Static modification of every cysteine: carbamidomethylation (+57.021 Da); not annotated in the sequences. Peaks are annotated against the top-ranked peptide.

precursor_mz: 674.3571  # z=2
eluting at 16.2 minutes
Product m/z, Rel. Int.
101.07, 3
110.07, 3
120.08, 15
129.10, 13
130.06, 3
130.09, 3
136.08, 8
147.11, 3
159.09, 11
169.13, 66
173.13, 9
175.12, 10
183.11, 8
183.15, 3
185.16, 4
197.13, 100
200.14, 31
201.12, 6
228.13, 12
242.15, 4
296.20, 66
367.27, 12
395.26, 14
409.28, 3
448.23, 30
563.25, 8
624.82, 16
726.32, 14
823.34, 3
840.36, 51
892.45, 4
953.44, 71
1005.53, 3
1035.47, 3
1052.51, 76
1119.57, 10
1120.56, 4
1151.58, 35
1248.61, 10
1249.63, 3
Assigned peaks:
y1 175.12
y3 448.23
y4 563.25
y5 726.32
y6 840.36
y7 953.44
y8 1052.51
y9 1151.58
y10²⁺ 624.82
b2 197.13
b3 296.20
b4 395.26
y6-NH3 823.34
a2 169.13
a4 367.27
int IN-CO 200.14
int IN 228.13
int PVVI 409.28
imm. Y 136.08
imm. W 159.09
What it could be:
#1 VPVVINYDSWR, probability 99%
Modified residues: none; Molecular formula: C63H94N16O17; Monoisotopic mass: 1346.6983 Da; Error: +1.0 ppm; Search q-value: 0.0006; Source protein: Uncharacterized protein (DDB_G0273247, Q557C7); Protein positions: 934-944; Protein's organism: Dictyostelium discoideum; Order not shown by the fragments: S9-W10

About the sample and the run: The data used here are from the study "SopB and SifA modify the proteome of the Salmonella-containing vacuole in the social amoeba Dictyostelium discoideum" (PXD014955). Species in the dataset: Dictyostelium discoideum and Salmonella enterica subsp. enterica serovar Typhimurium str. 14028S. Conditions of this sample: fraction: gel slice 2. The peptides come from proteins digested with trypsin. The instrument in this experiment was Q Exactive; ions were fragmented by HCD.